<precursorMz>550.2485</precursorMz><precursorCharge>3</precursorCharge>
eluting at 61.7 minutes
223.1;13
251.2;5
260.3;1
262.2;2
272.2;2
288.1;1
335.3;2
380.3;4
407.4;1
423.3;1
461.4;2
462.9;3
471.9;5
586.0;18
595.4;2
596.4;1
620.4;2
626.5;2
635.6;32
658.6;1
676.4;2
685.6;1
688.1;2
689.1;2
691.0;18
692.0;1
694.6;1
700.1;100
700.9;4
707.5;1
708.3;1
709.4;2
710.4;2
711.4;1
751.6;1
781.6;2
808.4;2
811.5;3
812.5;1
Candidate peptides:
1. SYEVLDEHSTPEDK	0.99
Modifications: none | Chemical formula: C70H105N17O29 | Monoisotopic mass: 1647.7264 Da | Precursor error: -1.7 ppm | Bonds covered: 7 of 13 | Protein: 16S rRNA (Cytidine(1402)-2'-O)-methyltransferase (B9G79_03820, A0A1Z3N5K7) | Protein positions: 50-63 | Taxon: Bdellovibrio bacteriovorus
Ions assigned:
m/z 223.1: a2
m/z 251.2: b2
m/z 262.2: y2
m/z 272.2: y7^3+
m/z 380.3: b3
m/z 462.9: y8-H2O^2+
m/z 471.9: y8^2+
m/z 586.0: y10^2+
m/z 635.6: y11^2+
m/z 676.4: y6
m/z 691.0: y12-H2O^2+
m/z 700.1: y12^2+

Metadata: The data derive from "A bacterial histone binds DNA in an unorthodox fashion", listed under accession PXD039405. Conditions of this sample: organism: Bdellovibrio bacteriovorus; material: cells; extract: sucrose gradient top fraction (soluble cytosolic proteins); method: LTQ Orbitrap Velos, CID, 120 min stepped gradient. Enzyme used for proteolysis: trypsin. Precursors were fragmented using CID. Fragment tolerance: 0.5 m/z.